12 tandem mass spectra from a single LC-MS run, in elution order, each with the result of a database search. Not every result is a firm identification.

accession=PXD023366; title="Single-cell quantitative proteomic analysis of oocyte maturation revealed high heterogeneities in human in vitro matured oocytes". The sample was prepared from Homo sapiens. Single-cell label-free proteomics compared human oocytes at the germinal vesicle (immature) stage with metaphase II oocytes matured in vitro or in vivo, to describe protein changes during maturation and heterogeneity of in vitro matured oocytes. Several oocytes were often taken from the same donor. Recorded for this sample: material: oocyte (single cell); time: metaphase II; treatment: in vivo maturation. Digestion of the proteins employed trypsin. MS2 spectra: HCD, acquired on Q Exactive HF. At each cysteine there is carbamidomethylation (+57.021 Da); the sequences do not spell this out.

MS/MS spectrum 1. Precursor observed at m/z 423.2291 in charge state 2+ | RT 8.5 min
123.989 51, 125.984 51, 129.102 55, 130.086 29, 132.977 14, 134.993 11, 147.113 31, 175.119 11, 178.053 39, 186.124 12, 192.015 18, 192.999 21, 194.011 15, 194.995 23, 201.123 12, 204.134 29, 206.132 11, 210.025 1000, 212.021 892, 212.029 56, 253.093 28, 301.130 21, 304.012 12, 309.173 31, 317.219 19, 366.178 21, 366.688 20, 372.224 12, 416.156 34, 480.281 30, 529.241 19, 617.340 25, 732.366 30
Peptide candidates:
  IDHYLGK, 90%
Error: -0.8 ppm; Share of listed intensity explained: 13%; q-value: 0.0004; Source protein: Glucose-6-phosphate 1-dehydrogenase (G6PD, P11413); Stretches of unproven order: none
Peaks accounted for: 147.113: y1, 204.134: y2, 317.219: y3, 480.281: y4, 617.340: y5, 309.173: y5++, 732.366: y6, 366.688: y6++, 366.178: b3, 529.241: b4, 129.102: y1-H2O, 130.086: y1-NH3, 186.124: y2-H2O, 201.123: a2

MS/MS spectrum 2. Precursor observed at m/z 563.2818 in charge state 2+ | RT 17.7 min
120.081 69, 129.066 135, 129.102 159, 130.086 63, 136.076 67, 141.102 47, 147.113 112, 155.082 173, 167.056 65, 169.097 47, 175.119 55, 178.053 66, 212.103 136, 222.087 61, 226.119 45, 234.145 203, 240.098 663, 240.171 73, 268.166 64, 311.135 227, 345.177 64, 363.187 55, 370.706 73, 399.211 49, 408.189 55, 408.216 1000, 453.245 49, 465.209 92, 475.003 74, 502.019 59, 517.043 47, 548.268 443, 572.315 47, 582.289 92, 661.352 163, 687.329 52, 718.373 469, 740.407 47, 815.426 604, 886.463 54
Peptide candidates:
  [Gln->pyro-Glu]-QQAPGLGQESK, 99%
Error: +2.5 ppm; Share of listed intensity explained: 85%; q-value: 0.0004; Source protein: Transducin-like enhancer protein 6 (TLE6, Q9H808); Stretches of unproven order: Q1-Q2, G7-Q8
Peaks accounted for: 147.113: y1, 234.145: y2, 363.187: y3, 548.268: y5, 661.352: y6, 718.373: y7, 815.426: y8, 408.216: y8++, 886.463: y9, 240.098: b2, 311.135: b3, 408.189: b4, 465.209: b5, 129.102: y1-H2O, 130.086: y1-NH3, 345.177: y3-H2O, 399.211: y8-H2O++, 222.087: b2-H2O, 212.103: a2, 141.102: int(AP-CO), 155.082: int(PG), 169.097: int(AP), 226.119: int(APG), 268.166: int(PGL), 453.245: int(PGLGQ), 582.289: int(PGLGQE)

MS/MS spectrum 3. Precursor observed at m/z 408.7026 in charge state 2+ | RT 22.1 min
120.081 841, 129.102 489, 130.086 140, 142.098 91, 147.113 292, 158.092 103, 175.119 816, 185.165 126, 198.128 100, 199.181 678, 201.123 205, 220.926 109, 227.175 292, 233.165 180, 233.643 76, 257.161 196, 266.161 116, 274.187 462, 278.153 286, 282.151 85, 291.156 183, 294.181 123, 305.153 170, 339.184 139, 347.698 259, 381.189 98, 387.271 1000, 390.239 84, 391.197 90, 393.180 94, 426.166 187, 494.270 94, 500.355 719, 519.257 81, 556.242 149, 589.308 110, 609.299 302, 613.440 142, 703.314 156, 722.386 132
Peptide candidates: unassigned
Seems to contain ions of: HKDIDILIVR [z=3] - 175.119: y1, 266.161: b2, 274.187: y2, 381.189: b3, 387.271: y3, 494.270: b4, 500.355: y4, 609.299: b5, 613.440: y5, 722.386: b6

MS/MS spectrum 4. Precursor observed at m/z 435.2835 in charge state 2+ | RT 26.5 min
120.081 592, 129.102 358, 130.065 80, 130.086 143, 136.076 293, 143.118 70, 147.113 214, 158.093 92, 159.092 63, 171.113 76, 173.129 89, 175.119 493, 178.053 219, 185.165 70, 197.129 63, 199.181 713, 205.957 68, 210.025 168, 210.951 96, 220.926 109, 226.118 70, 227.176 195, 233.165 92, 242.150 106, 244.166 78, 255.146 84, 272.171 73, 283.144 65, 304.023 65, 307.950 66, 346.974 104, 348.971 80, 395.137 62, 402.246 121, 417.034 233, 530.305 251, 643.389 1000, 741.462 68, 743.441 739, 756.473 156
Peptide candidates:
  IILQLNR, 30%
Peaks accounted for: 175.119: y1, 402.246: y3, 530.305: y4, 643.389: y5, 756.473: y6, 227.176: b2, 158.093: y1-NH3, 199.181: a2

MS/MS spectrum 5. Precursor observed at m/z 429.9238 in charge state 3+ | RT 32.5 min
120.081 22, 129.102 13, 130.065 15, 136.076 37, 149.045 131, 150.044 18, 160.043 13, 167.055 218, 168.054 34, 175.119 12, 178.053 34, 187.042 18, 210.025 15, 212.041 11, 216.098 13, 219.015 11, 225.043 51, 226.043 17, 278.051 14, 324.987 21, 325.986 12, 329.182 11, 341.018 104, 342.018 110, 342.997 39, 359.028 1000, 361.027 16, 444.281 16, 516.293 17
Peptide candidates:
  ISQILTTSPSLK, 60%
Peaks accounted for: 444.281: y4, 329.182: b3, 129.102: y1-H2O

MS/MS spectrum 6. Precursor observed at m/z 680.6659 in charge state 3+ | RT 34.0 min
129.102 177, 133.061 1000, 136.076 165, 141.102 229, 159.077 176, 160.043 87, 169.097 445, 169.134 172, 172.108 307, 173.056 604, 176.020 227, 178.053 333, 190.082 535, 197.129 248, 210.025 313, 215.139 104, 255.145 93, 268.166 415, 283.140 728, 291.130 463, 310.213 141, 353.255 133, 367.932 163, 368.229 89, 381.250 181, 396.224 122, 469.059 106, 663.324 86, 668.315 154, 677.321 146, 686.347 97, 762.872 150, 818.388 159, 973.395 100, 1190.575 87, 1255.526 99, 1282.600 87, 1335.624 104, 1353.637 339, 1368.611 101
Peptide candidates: not identified

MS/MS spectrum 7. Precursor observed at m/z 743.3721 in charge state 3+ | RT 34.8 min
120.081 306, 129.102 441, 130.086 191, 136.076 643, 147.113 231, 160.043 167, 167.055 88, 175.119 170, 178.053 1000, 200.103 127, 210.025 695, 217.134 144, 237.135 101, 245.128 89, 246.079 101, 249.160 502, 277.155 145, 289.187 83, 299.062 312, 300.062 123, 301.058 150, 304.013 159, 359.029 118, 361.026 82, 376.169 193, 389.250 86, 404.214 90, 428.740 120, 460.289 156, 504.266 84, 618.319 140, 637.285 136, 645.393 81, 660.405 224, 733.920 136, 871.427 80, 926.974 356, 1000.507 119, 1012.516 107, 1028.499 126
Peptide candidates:
  MPFPVNHGASSEDTLLKDAAK, 90%
Error: +0.1 ppm; Share of listed intensity explained: 27%; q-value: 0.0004; Source protein: Ubiquitin carboxyl-terminal hydrolase isozyme L1 (UCHL1, P09936); Stretches of unproven order: M1-P2, P4-L15, L16-K17
Peaks accounted for: 147.113: y1, 289.187: y3, 404.214: y4, 645.393: y6, 926.974: y18++, 618.319: y18+++, 1000.507: y19++, 376.169: b3, 129.102: y1-H2O, 130.086: y1-NH3, 120.081: imm F

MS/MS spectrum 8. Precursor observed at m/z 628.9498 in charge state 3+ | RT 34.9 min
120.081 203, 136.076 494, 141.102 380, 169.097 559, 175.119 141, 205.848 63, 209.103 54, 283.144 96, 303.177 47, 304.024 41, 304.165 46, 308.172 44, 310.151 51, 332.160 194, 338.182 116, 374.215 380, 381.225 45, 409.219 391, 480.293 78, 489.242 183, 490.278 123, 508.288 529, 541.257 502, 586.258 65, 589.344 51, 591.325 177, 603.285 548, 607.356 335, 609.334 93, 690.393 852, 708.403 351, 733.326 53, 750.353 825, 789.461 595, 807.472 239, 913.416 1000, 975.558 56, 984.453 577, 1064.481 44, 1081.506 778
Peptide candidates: no peptide assigned

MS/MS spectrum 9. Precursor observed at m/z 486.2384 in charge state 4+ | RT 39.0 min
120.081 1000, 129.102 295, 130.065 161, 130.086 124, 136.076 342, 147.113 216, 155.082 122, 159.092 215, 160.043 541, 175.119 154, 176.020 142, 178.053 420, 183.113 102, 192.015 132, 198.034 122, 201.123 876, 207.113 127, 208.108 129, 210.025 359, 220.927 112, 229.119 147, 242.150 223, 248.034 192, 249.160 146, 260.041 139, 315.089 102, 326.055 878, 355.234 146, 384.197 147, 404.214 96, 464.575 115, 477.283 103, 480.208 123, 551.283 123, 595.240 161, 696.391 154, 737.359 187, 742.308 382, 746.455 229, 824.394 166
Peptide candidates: unknown

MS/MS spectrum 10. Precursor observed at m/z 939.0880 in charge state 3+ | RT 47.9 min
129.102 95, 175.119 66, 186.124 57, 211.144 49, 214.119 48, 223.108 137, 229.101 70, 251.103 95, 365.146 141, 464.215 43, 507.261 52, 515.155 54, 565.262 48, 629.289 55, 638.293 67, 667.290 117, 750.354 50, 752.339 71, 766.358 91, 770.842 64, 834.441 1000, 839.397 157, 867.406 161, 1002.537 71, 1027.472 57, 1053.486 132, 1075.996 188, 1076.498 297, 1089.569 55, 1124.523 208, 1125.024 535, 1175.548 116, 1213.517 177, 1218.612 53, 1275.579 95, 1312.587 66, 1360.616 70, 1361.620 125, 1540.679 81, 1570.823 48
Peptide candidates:
  KNETLFHSCSAPMVCWTVCSCLK, 90%
Error: +0.1 ppm; Share of listed intensity explained: 26%; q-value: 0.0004; Source protein: NACHT, LRR and PYD domains-containing protein 13 (NLRP13, Q86W25); Stretches of unproven order: K1-A11, P12-M13, S20-K23
Peaks accounted for: 507.261: y4, 667.290: y5, 766.358: y6, 867.406: y7, 1053.486: y8, 1213.517: y9, 1312.587: y10, 1540.679: y12, 770.842: y12++, 1275.579: b11, 638.293: b11++, 752.339: b13++, 129.102: y1-H2O, 629.289: b11-H2O++

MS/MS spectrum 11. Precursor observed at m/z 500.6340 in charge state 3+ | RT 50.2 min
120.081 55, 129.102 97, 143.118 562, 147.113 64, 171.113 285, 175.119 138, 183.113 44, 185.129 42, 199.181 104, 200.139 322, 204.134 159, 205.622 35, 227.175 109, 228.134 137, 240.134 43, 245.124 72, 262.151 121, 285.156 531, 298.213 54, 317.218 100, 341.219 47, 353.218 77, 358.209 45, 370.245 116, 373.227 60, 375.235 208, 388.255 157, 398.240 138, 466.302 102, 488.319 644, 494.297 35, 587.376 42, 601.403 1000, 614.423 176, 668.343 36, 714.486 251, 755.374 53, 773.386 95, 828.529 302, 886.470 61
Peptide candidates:
  KMLPESSLLIALGK, 90%
Error: +0.6 ppm; Share of listed intensity explained: 17%; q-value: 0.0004; Source protein: NACHT, LRR and PYD domains-containing protein 9 (NLRP9, Q7RTR0); Stretches of unproven order: K1-L3, P4-S7
Peaks accounted for: 147.113: y1, 204.134: y2, 317.218: y3, 388.255: y4, 614.423: y6, 373.227: b3, 773.386: b7, 886.470: b8, 129.102: y1-H2O, 370.245: y4-H2O, 668.343: b6-H2O, 755.374: b7-H2O
Likely also present: GLNIILISR [z=2] - 171.113: b2, 175.119: y1, 262.151: y2, 285.156: b3, 375.235: y3, 398.240: b4, 488.319: y4, 601.403: y5, 714.486: y6, 828.529: y7

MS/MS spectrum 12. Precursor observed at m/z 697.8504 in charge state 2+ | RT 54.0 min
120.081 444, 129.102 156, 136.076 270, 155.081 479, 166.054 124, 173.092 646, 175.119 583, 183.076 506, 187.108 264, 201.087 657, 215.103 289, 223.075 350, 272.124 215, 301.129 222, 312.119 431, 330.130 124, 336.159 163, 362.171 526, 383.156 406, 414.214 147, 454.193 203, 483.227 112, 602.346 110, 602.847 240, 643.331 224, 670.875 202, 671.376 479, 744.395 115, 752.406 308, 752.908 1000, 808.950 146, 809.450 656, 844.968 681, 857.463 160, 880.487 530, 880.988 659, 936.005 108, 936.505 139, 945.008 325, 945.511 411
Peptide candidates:
  CTYLTIPNWAR, 90%
Error: +3.6 ppm; Share of listed intensity explained: 9%; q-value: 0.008; Source protein: NACHT, LRR and PYD domains-containing protein 7 (NLRP7, Q8WX94); Stretches of unproven order: C1-L4, T5-I6, P7-A10
Peaks accounted for: 175.119: y1, 643.331: y5, 857.463: y7, 136.076: imm Y